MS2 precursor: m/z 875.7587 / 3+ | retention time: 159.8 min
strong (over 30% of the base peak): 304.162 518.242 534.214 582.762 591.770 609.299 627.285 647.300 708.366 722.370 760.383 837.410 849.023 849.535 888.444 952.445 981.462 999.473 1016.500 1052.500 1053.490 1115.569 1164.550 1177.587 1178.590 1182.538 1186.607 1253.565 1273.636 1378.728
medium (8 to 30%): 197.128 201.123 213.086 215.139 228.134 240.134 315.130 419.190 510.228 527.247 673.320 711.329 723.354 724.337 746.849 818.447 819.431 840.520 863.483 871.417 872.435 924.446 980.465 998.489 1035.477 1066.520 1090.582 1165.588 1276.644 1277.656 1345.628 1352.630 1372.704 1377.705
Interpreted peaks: 304.162 is y2 +ER, 419.190 is y3 +D, 534.214 is y4 +D, 647.300 is y5 +L, 760.383 is y6 +L, 888.444 is y7 +Q, 1016.500 is y8 +Q, 1115.569 is y9 +V, 1186.607 is y10 +A, 1273.636 is y11 +S, 1372.704 is y12 +V, 722.370 is y13 2+ +A, 510.228 is b4, 609.299 is b5 +V, 708.366 is b6 +V, 837.410 is b7 +E, 952.445 is b8 +D, 1053.490 is b9 +T, 527.247 is b9 2+, 1182.538 is b10 +E, 591.770 is b10 2+, 1253.565 is b11 +A, 627.285 is b11 2+, 1352.630 is b12 +V, 871.417 is y7-NH3, 998.489 is y8-H2O, 999.473 is y8-NH3, 1035.477 is b9-H2O, 518.242 is b9-H2O 2+, 582.762 is b10-H2O 2+, 711.329 is b13-H2O 2+, 746.849 is b14-H2O 2+, 924.446 is b17-H2O 2+, 228.134 is internal VQ
Assignment: [Carbamyl]-IHSEVVEDTEAVSAVQQLLDDER
Est. probability: 0.99
Mods: carbamylation on the N-terminus | Formula: C109H177N31O44 | Precursor error: -0.9 ppm | Backbone bonds with an ion: 18 of 22 | Species: Homo sapiens | Measured neutral mass: 2624.254 Da | Order taken from the database: I1-E4, E22-R23

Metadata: The sample is from Homo sapiens. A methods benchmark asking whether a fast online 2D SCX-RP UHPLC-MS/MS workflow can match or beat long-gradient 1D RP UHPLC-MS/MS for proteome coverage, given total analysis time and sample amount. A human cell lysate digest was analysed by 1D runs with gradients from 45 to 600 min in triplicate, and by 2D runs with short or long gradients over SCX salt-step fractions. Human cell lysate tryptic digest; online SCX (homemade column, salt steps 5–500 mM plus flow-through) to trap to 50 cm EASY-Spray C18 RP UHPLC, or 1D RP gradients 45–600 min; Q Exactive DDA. Conditions of this sample: run type: fraction series; material: cell lysate tryptic digest; method: 2D SCX-RP UHPLC-MS/MS, long gradients; fraction: SCX 10 mM salt step. The enzyme used for digestion was trypsin. The spectra were recorded with HCD fragmentation.